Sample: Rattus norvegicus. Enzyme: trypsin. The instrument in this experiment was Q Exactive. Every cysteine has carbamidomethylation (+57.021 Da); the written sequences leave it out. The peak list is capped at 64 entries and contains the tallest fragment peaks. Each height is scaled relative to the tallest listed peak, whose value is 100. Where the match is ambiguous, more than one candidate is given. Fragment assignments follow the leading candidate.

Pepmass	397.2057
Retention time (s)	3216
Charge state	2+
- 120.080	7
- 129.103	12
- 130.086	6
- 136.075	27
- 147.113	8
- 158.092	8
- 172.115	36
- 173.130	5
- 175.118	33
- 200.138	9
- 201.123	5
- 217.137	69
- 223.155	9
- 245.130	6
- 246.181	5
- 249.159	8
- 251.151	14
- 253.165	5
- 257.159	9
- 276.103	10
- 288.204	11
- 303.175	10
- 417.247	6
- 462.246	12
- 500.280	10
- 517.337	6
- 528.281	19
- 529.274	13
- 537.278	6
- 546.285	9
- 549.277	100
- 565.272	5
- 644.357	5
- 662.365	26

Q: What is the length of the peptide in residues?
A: Its length is 7 residues.

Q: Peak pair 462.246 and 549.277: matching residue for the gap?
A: For a gap of 87.031, the match is serine (S), with residue mass 87.032.

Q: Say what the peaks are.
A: y1 at 175.12 | y4 at 462.25 | y5 at 549.28 | y6 at 662.37 | b2 at 245.13 | y1-NH3 at 158.09 | y2-NH3 at 257.16 | a2 at 217.14 | LS internal at 201.12

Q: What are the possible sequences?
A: MLSGMVR, highly likely, 95%

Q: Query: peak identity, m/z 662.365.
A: The peak at m/z 662.365 is the ion y6, which here means the last 6 residues (LSGMVR), charge 1+.

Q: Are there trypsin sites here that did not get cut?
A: No site was missed.

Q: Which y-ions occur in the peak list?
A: y1, y4, y5 and y6.

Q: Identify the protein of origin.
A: Lysine--tRNA ligase (Kars1, Q5XIM7), residues 386 to 392; the same sequence is also encoded elsewhere (other genes: 1).